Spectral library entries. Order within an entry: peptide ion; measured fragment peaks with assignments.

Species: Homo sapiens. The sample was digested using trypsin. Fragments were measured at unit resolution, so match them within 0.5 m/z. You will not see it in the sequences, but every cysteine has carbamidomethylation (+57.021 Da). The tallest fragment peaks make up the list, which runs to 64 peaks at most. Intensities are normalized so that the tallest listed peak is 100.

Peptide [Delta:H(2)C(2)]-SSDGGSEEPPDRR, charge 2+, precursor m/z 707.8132
250.97	3	?
271.29	5	?
286.10	4	?
287.16	4	?
291.11	5	?
310.36	9	?
313.19	6	y2-H2O
316.15	5	b3
331.31	28	y2
338.20	50	?
354.36	5	?
371.14	8	?
376.81	14	?
410.24	6	?
421.26	7	?
422.26	5	?
430.30	5	b5
441.30	5	?
449.69	7	?
467.34	5	?
493.87	6	?
499.33	6	b6-H2O
517.24	8	b6
527.49	10	?
531.23	9	?
541.34	9	y10-H2O²⁺
550.19	55	y10²⁺
550.80	52	?
551.46	13	?
589.56	10	?
608.13	17	y11²⁺
622.40	17	y5-H2O
623.38	18	y5-NH3
640.39	51	y5
651.54	30	y12²⁺
689.55	32	?
690.39	63	?
692.79	100	?
693.47	71	?
695.66	32	?
698.72	70	p-H2O²⁺
745.74	11	?
769.55	6	y6
770.58	9	?
775.36	15	b8
782.62	13	?
802.38	5	?
812.39	4	?
831.03	4	?
848.47	3	?
856.26	4	?
863.59	4	?
875.79	9	?
878.74	7	?
900.80	4	?
911.06	6	?
924.16	4	?
977.51	4	?
985.51	4	y8
1003.63	3	?
1052.57	7	?
1084.59	3	b11
1240.71	7	b12
1241.72	4	b12 13C
ID confidence: strong, 85%